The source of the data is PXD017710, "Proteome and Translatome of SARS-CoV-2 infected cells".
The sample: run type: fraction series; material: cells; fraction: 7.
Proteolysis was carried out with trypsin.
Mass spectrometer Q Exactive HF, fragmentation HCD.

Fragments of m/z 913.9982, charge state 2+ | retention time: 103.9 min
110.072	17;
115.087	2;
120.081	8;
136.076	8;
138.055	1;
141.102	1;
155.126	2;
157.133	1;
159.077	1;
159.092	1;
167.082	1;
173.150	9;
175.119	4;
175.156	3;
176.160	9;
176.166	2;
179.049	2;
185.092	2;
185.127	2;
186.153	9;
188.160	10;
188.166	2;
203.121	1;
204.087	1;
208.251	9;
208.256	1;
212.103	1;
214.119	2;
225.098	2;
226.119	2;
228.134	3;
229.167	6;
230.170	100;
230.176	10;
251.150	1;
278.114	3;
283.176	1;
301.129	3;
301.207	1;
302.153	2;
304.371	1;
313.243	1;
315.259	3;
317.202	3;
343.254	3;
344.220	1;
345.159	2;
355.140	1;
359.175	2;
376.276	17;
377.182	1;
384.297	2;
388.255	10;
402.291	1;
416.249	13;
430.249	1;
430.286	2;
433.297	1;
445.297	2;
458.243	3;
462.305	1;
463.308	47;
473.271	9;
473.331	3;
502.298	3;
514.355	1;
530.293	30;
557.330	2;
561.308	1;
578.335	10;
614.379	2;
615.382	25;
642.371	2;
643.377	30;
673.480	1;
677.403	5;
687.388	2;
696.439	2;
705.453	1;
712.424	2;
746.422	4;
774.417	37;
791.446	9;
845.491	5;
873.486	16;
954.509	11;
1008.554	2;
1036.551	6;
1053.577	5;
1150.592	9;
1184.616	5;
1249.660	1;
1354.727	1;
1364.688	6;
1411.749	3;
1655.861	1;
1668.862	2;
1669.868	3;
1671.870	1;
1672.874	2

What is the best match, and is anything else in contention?
[TMT6plex]-WGGIMVYNVDSK[TMT6plex] [0.99]

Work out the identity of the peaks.
376.276	y1
463.308	y2
578.335	y3
677.403	y4
791.446	y5
954.509	y6
1053.577	y7
1184.616	y8
1354.727	y10
1411.749	y11
416.249	b1
473.271	b2
530.293	b3
643.377	b4
774.417	b5
873.486	b6
1036.551	b7
1150.592	b8
1249.660	b9
1364.688	b10
445.297	y2-H2O
561.308	y3-NH3
388.255	a1
502.298	a3
615.382	a4
746.422	a5
845.491	a6
1008.554	a7
214.119	int(NV)
228.134	int(GGI)
278.114	int(YN)
302.153	int(GIM)
359.175	int(GGIM)
377.182	int(VYN)
136.076	immonium Y
159.092	immonium W
230.170	tag ion

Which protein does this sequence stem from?
GPI-anchor transamidase component PIGS (PIGS, Q96S52), residues 356 to 367.

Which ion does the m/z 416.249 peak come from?
What appears at m/z 416.249 is b1, namely the first residue (W), charge 1+.

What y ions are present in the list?
y1, y2, y3, y4, y5, y6, y7, y8, y10 and y11.

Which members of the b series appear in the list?
b1, b2, b3, b4, b5, b6, b7, b8, b9 and b10.